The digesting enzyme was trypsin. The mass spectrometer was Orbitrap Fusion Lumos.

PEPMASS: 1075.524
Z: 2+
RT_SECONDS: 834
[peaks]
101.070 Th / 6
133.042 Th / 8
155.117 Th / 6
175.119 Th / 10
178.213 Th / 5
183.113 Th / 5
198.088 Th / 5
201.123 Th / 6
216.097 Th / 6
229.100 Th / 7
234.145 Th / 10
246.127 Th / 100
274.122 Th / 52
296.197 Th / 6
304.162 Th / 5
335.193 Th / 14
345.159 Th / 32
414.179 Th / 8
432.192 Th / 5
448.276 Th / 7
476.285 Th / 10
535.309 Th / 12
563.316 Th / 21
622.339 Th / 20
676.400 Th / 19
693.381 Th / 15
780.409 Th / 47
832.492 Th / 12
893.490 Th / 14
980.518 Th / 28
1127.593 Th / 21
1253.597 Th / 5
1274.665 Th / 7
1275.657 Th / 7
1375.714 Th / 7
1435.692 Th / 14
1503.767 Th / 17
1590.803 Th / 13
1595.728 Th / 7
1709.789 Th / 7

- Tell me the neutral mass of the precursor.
  Mass (neutral) 2149.033 Da, computed as (m/z − 1.00728) × 2.

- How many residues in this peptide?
  Peptide length = 21 residues.

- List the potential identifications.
  C[+57.0215]IASQSGATFFSISASSLTSK
Probability correct: 99%
Next best: none

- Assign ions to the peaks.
  101.070 immonium Q; 133.042 a1; 183.113 int. SI-H2O; 198.088 int. SQ-H2O; 201.123 int. SI; 216.097 int. SQ; 234.145 y2; 246.127 a2; 274.122 b2; 335.193 y3; 345.159 b3; 414.179 b4-H2O; 432.192 b4; 448.276 y4; 535.309 y5; 622.339 y6; 693.381 y7; 780.409 y8; 893.490 y9; 980.518 y10; 1127.593 y11; 1274.665 y12; 1375.714 y13; 1503.767 y15; 1590.803 y16

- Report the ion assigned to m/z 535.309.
  Identity of m/z 535.309: y5 - the last 5 residues (SLTSK), charge 1+.